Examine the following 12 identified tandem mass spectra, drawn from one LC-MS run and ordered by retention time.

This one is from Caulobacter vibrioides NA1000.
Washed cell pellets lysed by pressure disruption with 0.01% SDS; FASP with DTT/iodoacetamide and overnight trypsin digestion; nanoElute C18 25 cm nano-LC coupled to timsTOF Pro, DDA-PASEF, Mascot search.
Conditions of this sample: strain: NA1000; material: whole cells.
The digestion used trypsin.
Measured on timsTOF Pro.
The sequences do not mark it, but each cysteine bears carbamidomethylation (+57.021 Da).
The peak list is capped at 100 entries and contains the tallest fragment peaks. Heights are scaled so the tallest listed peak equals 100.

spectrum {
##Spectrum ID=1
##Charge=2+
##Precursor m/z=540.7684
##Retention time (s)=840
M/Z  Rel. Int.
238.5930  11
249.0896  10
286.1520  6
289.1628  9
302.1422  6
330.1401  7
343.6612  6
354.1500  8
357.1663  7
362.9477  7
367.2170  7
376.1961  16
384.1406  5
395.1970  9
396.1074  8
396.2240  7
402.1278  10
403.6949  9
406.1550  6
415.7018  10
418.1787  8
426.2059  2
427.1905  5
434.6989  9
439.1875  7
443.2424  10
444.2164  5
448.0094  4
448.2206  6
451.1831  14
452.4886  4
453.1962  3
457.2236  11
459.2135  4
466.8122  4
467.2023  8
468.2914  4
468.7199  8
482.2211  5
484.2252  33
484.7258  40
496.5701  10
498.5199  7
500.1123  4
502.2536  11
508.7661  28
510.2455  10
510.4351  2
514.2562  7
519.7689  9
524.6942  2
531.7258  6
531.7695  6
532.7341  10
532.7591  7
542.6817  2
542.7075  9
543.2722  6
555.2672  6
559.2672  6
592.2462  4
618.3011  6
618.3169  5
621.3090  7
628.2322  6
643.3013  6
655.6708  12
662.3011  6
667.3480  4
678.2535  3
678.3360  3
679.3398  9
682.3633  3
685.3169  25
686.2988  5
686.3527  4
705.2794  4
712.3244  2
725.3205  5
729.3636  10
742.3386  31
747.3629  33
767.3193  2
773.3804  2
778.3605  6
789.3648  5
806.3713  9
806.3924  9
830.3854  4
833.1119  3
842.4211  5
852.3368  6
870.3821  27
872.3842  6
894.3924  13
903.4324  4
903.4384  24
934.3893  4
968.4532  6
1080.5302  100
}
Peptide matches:
1. LPQGPHM(ox)ER | fairly confident, 95%
Assignments:
- y5, 685.3169
- y6, 742.3386
- y7, 870.3821
- y8(2+), 484.2252
- b4, 396.2240
- y2-H2O, 286.1520
- y5-CH4SO, 621.3090
- y6-CH4SO, 678.3360
- y7-CH4SO, 806.3924
- y7-NH3(2+), 427.1905
- y8-CH4SO, 903.4384
- b8-CH4SO, 842.4211
- prec-CH4SO(2+), 508.7661
- prec-H2O(2+), 531.7695
- prec, 1080.5302
- y8(2+)+i, 484.7258

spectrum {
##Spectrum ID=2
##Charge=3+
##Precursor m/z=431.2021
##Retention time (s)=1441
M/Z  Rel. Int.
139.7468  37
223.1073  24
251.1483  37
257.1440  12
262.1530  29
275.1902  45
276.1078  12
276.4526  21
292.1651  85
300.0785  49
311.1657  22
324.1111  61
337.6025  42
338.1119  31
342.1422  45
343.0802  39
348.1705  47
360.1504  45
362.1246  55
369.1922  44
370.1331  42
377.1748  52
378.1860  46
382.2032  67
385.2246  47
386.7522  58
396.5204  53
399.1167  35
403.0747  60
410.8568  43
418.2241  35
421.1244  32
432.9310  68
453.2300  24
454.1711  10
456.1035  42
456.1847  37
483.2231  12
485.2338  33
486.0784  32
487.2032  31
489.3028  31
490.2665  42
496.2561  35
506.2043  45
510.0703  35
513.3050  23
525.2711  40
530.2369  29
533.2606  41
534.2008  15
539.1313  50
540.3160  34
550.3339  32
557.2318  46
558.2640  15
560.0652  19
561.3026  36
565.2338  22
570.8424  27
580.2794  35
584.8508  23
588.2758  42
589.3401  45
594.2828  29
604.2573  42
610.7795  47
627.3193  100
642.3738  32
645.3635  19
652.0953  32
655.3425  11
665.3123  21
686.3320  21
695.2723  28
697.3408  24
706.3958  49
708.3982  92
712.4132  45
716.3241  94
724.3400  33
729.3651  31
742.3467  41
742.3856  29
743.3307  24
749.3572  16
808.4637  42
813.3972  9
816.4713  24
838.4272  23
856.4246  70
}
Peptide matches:
1. ADSYIDHIDSR | fairly confident, 90%
Assignments:
- y2, 262.1530
- y3, 377.1748
- y4, 490.2665
- y5, 627.3193
- y6, 742.3467
- y10(2+), 610.7795
- y3-NH3, 360.1504
- y6-H2O, 724.3400

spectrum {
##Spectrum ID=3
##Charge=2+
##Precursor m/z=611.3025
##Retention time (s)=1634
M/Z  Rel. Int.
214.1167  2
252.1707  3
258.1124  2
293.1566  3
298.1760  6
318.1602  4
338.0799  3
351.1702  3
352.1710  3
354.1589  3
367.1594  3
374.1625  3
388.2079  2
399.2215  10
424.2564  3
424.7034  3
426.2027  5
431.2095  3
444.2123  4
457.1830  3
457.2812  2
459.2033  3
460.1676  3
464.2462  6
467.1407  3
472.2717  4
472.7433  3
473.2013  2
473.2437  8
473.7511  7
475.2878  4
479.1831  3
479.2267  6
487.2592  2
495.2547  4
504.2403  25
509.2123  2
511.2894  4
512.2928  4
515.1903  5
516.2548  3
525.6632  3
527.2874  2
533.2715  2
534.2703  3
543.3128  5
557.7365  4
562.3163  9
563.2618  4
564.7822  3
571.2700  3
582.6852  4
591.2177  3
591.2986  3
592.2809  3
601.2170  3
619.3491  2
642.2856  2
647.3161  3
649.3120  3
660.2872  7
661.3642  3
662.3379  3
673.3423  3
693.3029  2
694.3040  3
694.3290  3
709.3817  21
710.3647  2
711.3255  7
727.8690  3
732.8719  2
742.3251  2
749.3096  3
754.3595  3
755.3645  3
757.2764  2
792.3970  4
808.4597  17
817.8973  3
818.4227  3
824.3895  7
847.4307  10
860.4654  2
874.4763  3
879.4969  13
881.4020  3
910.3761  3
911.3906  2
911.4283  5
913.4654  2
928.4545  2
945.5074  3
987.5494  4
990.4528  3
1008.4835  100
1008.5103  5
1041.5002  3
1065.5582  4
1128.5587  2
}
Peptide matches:
1. NVPSLTMQGM(ox)K | confident, 99%
Assignments:
- y3, 351.1702
- y4, 479.2267
- y6, 711.3255
- y7, 824.3895
- y8, 911.4283
- y9, 1008.4835
- b2, 214.1167
- b5, 511.2894
- b9, 928.4545
- y6-CH4SO, 647.3161
- y6-H2O, 693.3029
- y8-CH4SO, 847.4307
- b3-H2O, 293.1566
- int. PSL, 298.1760
- int. PSLT, 399.2215

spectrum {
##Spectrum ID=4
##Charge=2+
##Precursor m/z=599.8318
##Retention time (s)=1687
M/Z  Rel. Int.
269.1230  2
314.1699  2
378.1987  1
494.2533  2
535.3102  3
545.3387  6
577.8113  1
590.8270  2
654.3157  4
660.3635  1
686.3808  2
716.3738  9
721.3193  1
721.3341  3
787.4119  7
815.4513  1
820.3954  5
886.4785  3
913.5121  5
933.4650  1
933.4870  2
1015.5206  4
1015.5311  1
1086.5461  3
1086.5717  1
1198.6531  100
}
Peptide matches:
1. ERPGVDLSGLR | fairly confident, 90%
Assignments:
- y5, 545.3387
- y6, 660.3635
- y9, 913.5121
- y10(2+), 535.3102
- b6, 654.3157
- b2-NH3, 269.1230
- prec-H2O(2+), 590.8270
- prec, 1198.6531

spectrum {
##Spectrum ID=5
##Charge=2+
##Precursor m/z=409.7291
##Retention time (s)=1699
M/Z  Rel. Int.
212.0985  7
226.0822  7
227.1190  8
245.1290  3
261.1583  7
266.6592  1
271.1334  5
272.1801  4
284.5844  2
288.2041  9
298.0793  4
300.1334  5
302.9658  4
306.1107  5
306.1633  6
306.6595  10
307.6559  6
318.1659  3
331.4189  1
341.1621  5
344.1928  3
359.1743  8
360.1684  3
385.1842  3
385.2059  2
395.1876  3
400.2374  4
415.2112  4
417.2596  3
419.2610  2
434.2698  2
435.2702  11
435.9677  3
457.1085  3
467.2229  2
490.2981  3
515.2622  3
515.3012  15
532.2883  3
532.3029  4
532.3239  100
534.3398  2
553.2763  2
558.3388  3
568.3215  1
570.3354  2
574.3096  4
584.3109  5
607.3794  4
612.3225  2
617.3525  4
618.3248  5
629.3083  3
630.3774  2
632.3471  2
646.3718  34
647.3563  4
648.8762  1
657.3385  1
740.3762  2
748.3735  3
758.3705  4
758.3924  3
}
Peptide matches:
1. ATNPFLR | fairly confident, 95%
Assignments:
- y2, 288.2041
- y3, 435.2702
- y4, 532.3239
- y5, 646.3718
- y3-H2O, 417.2596
- y4-NH3, 515.3012
- int. PF, 245.1290
- int. FL, 261.1583
- int. NPF, 359.1743

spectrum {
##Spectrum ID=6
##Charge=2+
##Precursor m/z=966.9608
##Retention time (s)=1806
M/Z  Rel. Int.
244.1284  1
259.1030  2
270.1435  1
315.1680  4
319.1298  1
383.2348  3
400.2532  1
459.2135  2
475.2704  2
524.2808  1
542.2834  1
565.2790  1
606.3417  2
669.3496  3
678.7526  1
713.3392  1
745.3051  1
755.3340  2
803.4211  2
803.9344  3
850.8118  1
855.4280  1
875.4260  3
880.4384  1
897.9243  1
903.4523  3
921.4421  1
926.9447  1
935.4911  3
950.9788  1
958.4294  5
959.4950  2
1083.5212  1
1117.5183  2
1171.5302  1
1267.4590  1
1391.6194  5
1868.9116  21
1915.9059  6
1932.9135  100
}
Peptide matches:
1. SGVAINGFEGGQM(ox)PLHM(ox)R | fairly confident, 90%
Assignments:
- y3, 459.2135
- y5, 669.3496
- y12, 1391.6194
- b3, 244.1284
- b4, 315.1680
- b9, 875.4260
- b12, 1117.5183
- b6-H2O, 524.2808
- prec, 1932.9135

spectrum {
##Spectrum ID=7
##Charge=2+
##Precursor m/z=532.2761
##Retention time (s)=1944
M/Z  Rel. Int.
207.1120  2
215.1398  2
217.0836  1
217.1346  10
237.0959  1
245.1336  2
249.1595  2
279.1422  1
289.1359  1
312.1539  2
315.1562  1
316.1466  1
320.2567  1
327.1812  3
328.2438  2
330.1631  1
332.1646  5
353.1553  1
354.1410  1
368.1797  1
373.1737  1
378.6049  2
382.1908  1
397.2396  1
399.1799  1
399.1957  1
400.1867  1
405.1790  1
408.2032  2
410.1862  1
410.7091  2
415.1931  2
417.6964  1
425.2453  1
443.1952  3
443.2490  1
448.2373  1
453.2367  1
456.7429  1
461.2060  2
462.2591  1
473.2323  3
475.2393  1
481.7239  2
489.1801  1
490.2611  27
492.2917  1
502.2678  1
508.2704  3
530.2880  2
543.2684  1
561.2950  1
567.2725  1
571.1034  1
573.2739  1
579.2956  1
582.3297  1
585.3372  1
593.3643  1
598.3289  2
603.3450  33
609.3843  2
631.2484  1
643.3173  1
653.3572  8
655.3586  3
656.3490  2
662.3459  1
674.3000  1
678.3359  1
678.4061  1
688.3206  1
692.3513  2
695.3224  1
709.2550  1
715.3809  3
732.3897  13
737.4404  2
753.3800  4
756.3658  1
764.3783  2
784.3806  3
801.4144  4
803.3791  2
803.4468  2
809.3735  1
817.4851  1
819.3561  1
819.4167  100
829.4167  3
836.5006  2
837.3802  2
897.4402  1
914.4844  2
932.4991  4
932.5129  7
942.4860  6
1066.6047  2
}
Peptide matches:
1. MISEISLDR | confident, 99%
Assignments:
- y4, 490.2611
- y5, 603.3450
- y6, 732.3897
- y7, 819.4167
- y8, 932.4991
- b2, 245.1336
- b3, 332.1646
- b4, 461.2060
- y4-NH3, 473.2323
- y5-H2O, 585.3372
- y7-H2O, 801.4144
- y8-H2O, 914.4844
- b4-H2O, 443.1952
- b6-H2O, 643.3173
- a2, 217.1346
- int. SE, 217.0836
- int. ISE-H2O, 312.1539
- int. ISE, 330.1631
- int. ISEI, 443.2490

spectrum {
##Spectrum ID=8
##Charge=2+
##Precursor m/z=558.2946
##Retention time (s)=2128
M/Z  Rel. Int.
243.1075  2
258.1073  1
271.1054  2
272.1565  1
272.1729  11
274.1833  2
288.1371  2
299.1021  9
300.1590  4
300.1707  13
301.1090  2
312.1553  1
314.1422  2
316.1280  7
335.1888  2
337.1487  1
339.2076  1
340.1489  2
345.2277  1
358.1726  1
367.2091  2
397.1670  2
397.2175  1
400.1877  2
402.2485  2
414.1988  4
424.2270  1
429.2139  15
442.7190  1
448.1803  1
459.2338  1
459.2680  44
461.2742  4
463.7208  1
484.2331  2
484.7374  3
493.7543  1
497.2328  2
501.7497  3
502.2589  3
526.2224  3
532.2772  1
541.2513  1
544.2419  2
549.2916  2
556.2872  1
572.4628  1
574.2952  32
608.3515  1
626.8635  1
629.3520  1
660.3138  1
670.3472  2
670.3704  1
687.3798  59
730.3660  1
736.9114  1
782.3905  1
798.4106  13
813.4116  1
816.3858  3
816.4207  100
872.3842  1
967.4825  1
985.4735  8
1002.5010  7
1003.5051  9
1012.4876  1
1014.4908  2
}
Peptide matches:
1. LWELDGQVR | confident, 99%
Assignments:
- y3, 402.2485
- y4, 459.2680
- y5, 574.2952
- y6, 687.3798
- y7, 816.4207
- y8, 1002.5010
- y8(2+), 501.7497
- b2, 300.1707
- b3, 429.2139
- y5-H2O, 556.2872
- y6-NH3, 670.3472
- y6-H2O(2+), 335.1888
- y7-H2O, 798.4106
- y8-NH3, 985.4735
- a2, 272.1729
- prec-H2O(2+), 549.2916
- int. WE-CO, 288.1371
- int. WE, 316.1280
- int. LDGQ, 414.1988
- int. WELD, 544.2419

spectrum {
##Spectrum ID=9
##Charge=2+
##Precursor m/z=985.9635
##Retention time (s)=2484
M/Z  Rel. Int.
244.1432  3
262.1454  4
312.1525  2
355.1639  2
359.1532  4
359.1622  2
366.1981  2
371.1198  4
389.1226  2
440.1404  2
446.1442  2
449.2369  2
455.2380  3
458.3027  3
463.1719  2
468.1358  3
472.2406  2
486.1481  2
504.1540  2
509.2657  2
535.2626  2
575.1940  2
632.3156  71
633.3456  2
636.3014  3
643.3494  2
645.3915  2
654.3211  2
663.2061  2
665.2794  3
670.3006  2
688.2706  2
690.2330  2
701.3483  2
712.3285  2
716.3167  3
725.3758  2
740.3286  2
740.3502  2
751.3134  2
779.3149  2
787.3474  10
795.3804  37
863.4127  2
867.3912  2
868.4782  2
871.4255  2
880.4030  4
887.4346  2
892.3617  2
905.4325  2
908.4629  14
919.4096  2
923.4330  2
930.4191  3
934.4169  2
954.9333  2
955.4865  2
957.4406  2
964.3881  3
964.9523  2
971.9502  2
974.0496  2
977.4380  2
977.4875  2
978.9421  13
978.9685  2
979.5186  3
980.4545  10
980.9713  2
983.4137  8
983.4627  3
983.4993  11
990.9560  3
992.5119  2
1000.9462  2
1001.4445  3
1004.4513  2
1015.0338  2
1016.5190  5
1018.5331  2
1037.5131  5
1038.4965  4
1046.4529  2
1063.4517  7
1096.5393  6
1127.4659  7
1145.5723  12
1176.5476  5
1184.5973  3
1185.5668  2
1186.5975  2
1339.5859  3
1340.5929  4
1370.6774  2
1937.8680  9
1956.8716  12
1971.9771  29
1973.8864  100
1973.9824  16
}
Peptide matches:
1. LVSGDEDAFELYPSWSR | confident, 99%
Assignments:
- y4, 535.2626
- y5, 632.3156
- y6, 795.3804
- y7, 908.4629
- y8, 1037.5131
- b5, 472.2406
- b7, 716.3167
- b8, 787.3474
- b9, 934.4169
- b10, 1063.4517
- b11, 1176.5476
- y2-H2O, 244.1432

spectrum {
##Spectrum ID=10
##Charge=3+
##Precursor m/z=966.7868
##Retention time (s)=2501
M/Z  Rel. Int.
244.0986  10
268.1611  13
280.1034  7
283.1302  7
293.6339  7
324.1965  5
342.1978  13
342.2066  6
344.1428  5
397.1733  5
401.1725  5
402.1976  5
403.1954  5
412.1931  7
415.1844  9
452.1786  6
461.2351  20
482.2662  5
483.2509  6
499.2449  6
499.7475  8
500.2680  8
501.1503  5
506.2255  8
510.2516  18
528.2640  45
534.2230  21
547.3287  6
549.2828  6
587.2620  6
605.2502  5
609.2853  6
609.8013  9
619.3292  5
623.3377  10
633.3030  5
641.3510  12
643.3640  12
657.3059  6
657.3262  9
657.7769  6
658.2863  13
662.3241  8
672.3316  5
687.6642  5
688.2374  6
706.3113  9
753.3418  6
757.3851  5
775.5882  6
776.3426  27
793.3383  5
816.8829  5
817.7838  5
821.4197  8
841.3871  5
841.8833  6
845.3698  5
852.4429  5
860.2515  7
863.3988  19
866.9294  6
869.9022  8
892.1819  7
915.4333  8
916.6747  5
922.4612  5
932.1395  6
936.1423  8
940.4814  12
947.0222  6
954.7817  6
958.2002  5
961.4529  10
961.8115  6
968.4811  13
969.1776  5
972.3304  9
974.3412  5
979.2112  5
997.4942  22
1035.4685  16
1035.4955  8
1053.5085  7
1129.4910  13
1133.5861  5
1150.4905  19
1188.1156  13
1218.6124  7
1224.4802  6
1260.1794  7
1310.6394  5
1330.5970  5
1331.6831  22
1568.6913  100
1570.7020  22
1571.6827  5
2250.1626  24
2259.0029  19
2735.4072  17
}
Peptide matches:
1. EVDALINNAGYGLPGTYDATSWEDQAK | confident, 99%
Assignments:
- y4, 461.2351
- y6, 776.3426
- y7, 863.3988
- y9, 1035.4685
- y10, 1150.4905
- y14, 1568.6913
- y15(2+), 841.3871
- y16(2+), 869.9022
- y21(2+), 1129.4910
- b3, 344.1428
- b4, 415.1844
- b5, 528.2640
- b6, 641.3510
- b9, 940.4814
- b10, 997.4942
- y7-H2O, 845.3698
- b4-H2O, 397.1733
- b5-H2O, 510.2516
- b6-H2O, 623.3377
- b9-H2O, 922.4612
- a5, 500.2680
- int. PGTYD, 534.2230
- y15(2+)+i, 841.8833

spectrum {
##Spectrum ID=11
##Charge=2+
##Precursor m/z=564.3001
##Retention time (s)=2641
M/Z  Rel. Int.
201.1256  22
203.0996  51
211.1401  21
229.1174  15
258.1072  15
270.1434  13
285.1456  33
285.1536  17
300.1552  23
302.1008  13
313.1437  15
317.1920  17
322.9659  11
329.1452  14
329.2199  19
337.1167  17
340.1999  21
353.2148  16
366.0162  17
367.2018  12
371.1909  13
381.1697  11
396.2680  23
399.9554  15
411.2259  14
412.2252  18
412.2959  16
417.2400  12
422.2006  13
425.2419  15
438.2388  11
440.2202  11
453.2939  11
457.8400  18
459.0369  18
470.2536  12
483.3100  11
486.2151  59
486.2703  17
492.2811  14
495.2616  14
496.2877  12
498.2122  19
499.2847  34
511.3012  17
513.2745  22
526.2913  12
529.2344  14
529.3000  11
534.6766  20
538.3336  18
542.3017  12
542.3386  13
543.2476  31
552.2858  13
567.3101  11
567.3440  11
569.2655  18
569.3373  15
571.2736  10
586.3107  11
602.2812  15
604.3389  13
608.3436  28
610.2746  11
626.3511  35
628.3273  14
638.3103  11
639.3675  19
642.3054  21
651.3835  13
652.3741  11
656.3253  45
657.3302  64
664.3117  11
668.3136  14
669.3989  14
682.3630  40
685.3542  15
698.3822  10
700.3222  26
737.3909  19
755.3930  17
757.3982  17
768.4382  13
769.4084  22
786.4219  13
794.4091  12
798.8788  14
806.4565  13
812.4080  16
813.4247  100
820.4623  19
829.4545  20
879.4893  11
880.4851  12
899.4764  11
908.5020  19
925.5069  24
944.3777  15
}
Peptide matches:
1. DLAGELGVGLPS | confident, 99%
Assignments:
- y2, 203.0996
- y6, 529.3000
- y10, 899.4764
- b2, 229.1174
- b3, 300.1552
- b5, 486.2151
- b7, 656.3253
- b8, 755.3930
- b9, 812.4080
- b10, 925.5069
- b7-H2O, 638.3103
- b8-H2O, 737.3909
- b9-H2O, 794.4091
- a2, 201.1256
- a7, 628.3273

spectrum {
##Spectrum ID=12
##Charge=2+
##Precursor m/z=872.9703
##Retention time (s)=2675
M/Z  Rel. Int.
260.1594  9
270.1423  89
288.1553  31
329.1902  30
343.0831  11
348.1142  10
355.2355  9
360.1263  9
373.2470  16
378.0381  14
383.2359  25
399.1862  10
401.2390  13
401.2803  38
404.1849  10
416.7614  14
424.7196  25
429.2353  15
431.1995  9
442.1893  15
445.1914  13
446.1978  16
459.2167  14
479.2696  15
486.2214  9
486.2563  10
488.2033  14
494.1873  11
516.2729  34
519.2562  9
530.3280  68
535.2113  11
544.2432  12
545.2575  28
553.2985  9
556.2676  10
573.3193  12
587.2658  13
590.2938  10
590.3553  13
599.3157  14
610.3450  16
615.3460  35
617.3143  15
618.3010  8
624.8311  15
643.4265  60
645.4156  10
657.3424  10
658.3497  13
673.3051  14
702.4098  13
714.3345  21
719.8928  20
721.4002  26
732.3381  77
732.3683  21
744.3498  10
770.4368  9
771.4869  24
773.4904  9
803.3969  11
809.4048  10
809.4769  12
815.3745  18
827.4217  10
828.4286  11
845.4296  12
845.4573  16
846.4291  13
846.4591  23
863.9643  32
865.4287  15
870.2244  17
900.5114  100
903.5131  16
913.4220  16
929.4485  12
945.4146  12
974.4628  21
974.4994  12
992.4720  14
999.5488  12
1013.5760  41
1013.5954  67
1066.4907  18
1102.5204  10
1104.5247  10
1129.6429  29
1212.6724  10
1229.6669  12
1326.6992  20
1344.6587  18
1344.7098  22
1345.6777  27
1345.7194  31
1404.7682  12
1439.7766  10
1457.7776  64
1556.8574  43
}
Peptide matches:
1. STVLDTDIEQIELLR | confident, 99%
Assignments:
- y3, 401.2803
- y4, 530.3280
- y5, 643.4265
- y6, 771.4869
- y7, 900.5114
- y8, 1013.5954
- y10, 1229.6669
- y10(2+), 615.3460
- y11, 1344.7098
- y12, 1457.7776
- y13, 1556.8574
- b3, 288.1553
- b4, 401.2390
- b5, 516.2729
- b6, 617.3143
- b7, 732.3381
- b8, 845.4296
- b9, 974.4628
- b10, 1102.5204
- b12, 1344.6587
- y11-H2O, 1326.6992
- y12-H2O, 1439.7766
- b3-H2O, 270.1423
- b4-H2O, 383.2359
- b7-H2O, 714.3345
- b8-H2O, 827.4217
- a3, 260.1594
- a4, 373.2470
- prec-H2O(2+), 863.9643
- int. TVLD, 429.2353
- int. LDTD, 445.1914
- int. DIEQ, 486.2214
- b8+i, 846.4291
- y11+i, 1345.7194